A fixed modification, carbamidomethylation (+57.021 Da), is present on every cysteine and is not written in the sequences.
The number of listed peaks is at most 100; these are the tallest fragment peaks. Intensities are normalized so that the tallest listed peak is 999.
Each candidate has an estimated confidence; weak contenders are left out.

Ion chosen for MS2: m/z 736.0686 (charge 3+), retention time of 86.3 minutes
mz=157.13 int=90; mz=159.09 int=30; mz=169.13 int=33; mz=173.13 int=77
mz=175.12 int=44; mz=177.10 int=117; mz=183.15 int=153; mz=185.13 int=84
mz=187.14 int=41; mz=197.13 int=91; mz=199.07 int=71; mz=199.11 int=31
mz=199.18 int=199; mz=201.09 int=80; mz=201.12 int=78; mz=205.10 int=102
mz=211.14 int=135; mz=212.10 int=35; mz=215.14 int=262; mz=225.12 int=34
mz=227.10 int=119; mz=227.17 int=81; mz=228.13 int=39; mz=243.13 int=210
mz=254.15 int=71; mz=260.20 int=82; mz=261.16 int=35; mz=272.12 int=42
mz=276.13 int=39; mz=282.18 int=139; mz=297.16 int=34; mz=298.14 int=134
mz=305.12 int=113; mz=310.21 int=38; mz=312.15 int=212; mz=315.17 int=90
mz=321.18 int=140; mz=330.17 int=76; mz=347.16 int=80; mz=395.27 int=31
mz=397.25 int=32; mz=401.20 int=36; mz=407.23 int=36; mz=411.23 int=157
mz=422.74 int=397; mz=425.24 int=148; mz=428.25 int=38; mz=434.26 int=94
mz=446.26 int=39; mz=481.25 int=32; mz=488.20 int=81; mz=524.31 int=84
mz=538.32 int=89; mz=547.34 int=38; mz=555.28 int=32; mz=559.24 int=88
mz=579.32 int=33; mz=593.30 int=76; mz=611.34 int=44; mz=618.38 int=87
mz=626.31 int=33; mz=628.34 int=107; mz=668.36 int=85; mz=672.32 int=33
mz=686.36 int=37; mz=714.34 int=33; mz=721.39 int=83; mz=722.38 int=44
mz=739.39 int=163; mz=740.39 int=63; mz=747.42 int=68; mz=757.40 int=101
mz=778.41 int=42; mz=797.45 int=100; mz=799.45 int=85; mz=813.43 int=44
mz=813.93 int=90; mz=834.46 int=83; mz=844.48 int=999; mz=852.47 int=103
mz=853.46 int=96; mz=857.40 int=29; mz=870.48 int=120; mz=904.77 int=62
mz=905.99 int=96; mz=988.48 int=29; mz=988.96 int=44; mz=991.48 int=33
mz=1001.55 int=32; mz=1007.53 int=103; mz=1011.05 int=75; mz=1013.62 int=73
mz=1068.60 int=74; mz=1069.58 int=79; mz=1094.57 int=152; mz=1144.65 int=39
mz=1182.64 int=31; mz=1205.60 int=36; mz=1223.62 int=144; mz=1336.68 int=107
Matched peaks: 321.18: y3 +SSK; 434.26: y4 +I; 547.34: y5 +L; 618.38: y6 +A; 747.42: y7 +E; 844.48: y8 +P; 422.74: y8 2+; 1007.53: y9 +Y; 1094.57: y10 +S; 1223.62: y11 +E; 1336.68: y12 +I; 243.13: b2 +EL; 330.17: b3 +S; 757.40: b7; 870.48: b8 +I; 1205.60: y11-H2O; 225.12: b2-H2O; 312.15: b3-H2O; 425.24: b4-H2O; 538.32: b5-H2O; 739.39: b7-H2O; 740.39: b7-NH3; 852.47: b8-H2O; 853.46: b8-NH3; 1182.64: b11-NH3; 215.14: a2; 157.13: internal-AL-CO; 173.13: internal-LS-CO; 185.13: internal-AL; 199.11: internal-PE-CO; 199.18: internal-LL-CO; 201.09: internal-EA; 201.12: internal-LS; 227.10: internal-PE; 227.17: internal-LL; 228.13: internal-LN; 297.16: internal-LNS-H2O; 298.14: internal-PEA; 315.17: internal-LNS; 411.23: internal-PEAL; 524.31: internal-PEALI; 611.34: internal-PEALIS
Candidate peptides:
* ELSLLNSIIESYPEALISSK (confidence 99%)
Elemental formula: C99H164N22O34 | Calculated mass: 2205.1780 Da | Backbone bonds with an ion: 13 of 19 | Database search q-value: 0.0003 | Neutral mass: 2205.184 Da
Another precursor seems to contribute: GFAEALESIPLALADNSGLSAIHTLGEIK, 4+, precursor 735.14. Ions: 205.10: b2; 260.20: y2; 276.13: b3; 446.26: y4; 797.45: y7; 1068.60: y10

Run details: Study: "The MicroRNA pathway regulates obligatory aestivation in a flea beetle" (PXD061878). The biological material was derived from Psylliodes chrysocephalus. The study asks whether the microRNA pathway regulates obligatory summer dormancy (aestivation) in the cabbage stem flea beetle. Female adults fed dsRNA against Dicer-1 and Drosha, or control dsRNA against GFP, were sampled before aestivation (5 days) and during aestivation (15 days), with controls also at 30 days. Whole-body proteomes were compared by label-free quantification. The sample: material: whole body, adult females (pool of 4). Digest: trypsin. Peptides were fragmented with HCD and the spectra were recorded on Q Exactive.